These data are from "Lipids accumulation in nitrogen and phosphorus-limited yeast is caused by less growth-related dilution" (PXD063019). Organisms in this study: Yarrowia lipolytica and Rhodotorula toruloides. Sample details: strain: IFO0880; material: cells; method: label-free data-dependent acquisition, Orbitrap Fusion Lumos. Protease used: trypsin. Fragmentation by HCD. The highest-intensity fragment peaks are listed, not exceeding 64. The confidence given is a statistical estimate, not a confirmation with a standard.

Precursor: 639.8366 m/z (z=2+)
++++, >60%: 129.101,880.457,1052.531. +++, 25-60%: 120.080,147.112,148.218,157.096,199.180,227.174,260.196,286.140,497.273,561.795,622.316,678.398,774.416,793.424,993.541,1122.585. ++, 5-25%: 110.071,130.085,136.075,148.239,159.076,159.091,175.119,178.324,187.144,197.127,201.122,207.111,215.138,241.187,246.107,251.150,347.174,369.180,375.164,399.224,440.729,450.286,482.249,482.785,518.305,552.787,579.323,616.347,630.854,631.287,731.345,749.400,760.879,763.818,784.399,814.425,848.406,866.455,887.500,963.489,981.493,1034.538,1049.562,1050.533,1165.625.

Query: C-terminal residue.
Lysine, written K.

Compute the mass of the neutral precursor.
Neutral mass = 2 × (m/z − 1.00728) = 1277.659 Da.

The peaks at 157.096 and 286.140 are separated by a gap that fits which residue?
Measured gap 129.044 versus residue mass 129.043: a match to glutamate (E).

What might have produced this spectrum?
GVELSDVEFRK 0.99

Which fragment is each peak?
  880.457 y7
  129.101 a2
  286.140 b3
  993.541 y8
  561.795 y9++
  157.096 b2
  1122.585 y9
  147.112 y1
  120.080 imm. F
  793.424 y6
  678.398 y5
  497.273 y8++
  450.286 y3
  201.122 LS internal
  579.323 y4
  440.729 y7++
  552.787 y9-H2O++
  399.224 b4
  130.085 y1-NH3

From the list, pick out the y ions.
y1, y3, y4, y5, y6, y7, y8 and y9.

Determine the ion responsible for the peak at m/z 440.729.
m/z 440.729 = y7++; the last 7 residues (SDVEFRK), charge 2+.

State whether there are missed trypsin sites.
Cleavage did not occur after R10; the total is 1.

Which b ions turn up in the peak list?
b2, b3 and b4.